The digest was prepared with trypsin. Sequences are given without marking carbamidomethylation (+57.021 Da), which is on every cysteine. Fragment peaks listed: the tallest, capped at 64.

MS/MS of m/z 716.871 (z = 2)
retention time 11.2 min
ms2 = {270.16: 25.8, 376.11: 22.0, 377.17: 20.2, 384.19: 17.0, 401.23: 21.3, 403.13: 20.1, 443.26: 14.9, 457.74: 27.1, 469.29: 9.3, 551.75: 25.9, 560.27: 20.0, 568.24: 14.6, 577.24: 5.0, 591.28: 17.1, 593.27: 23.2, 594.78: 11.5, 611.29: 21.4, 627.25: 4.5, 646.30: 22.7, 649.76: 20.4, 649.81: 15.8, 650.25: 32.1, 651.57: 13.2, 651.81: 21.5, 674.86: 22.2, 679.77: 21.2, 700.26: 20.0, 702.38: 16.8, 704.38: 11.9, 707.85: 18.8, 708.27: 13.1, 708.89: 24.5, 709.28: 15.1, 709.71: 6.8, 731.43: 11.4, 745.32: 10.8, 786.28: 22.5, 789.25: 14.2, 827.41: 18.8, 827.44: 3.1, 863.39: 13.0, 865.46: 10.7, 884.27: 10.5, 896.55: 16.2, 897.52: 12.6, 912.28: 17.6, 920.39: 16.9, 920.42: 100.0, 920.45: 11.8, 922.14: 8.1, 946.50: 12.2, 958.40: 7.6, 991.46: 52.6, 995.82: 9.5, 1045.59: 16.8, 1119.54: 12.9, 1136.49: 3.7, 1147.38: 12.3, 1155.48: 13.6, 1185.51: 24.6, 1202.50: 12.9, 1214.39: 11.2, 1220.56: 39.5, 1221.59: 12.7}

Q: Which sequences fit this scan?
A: {"LVTQAGCNIVDSR": "99%"}

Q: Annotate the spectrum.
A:
377.17  y3
403.13  int AGCN
551.75  y10-NH3++
560.27  y10++
651.81  y12-NH3++
707.85  precursor-H2O++
863.39  y7
920.42  y8
991.46  y9
1119.54  y10
1220.56  y11